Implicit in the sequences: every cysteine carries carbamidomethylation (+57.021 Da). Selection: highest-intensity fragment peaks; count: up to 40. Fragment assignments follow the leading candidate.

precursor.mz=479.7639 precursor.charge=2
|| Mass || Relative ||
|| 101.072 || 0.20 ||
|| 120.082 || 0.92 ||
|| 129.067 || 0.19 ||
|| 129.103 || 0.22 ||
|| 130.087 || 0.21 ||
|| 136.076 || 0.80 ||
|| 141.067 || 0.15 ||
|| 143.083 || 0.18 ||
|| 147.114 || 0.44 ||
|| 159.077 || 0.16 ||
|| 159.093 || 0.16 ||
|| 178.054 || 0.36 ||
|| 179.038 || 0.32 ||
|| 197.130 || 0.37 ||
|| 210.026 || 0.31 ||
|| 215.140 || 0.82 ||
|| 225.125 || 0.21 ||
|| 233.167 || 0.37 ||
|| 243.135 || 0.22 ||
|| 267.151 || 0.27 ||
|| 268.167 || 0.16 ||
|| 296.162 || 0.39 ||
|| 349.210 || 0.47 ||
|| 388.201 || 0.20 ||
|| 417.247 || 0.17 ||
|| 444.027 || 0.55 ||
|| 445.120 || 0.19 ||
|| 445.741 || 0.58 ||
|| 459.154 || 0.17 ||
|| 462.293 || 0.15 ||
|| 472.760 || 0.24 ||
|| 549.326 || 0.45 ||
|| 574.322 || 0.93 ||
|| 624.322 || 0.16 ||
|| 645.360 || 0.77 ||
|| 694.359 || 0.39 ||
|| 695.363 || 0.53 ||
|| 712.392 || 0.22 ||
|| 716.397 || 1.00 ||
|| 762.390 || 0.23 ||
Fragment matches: {"y1": 147.11, "y5": 574.32, "y6": 645.36, "y7": 716.40, "b2": 243.14, "y1-18": 129.10, "y1-17": 130.09, "b2-18": 225.13, "b3-18": 296.16, "a2": 215.14, "imm(Q)": 101.07}
Possible sequences:
* ELAAGQIEK - confident
Mods: none
Elemental formula: C41H71N11O15
Calculated mass: 957.5131 Da
Mass error: +0.1 ppm
Explained intensity: 36%
Cleavages seen: 4 of 8
Protein's organism: Rattus norvegicus
Precursor neutral mass: 957.513 Da

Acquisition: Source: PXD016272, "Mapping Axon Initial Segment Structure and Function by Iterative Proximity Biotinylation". This sample is of Rattus norvegicus origin. The digestion used trypsin. Peptides were fragmented with HCD.